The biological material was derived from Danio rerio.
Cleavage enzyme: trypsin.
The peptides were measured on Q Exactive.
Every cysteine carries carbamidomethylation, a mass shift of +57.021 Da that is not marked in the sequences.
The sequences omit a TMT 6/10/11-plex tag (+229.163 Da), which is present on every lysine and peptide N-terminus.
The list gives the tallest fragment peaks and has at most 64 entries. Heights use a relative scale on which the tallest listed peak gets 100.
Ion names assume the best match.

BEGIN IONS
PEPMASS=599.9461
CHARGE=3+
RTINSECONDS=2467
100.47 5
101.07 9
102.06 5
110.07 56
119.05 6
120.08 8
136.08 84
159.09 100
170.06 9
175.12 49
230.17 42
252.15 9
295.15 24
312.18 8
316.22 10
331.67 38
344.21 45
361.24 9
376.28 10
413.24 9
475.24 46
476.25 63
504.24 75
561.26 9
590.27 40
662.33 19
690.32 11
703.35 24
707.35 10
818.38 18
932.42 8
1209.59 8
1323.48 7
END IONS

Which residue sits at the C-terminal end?
The residue is arginine (R).

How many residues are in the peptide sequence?
11 residues long.

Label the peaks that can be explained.
175.12 = y1+, 312.18 = y2+, 475.24 = y3+, 590.27 = y4+, 703.35 = y5+, 344.21 = b1+, 504.24 = b2+, 690.32 = b3+, 818.38 = b4+, 932.42 = b5+, 295.15 = y2-NH3+, 316.22 = a1+, 476.25 = a2+, 662.33 = a3+, 101.07 = imm. Q, 110.07 = imm. H, 136.08 = imm. Y, 159.09 = imm. W, 230.17 = intact tag

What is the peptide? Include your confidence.
NCWQNYLDYHR (0.99)

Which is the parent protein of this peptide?
Cytochrome c oxidase subunit (cox6b1, Q6DH63), residues 29 to 39.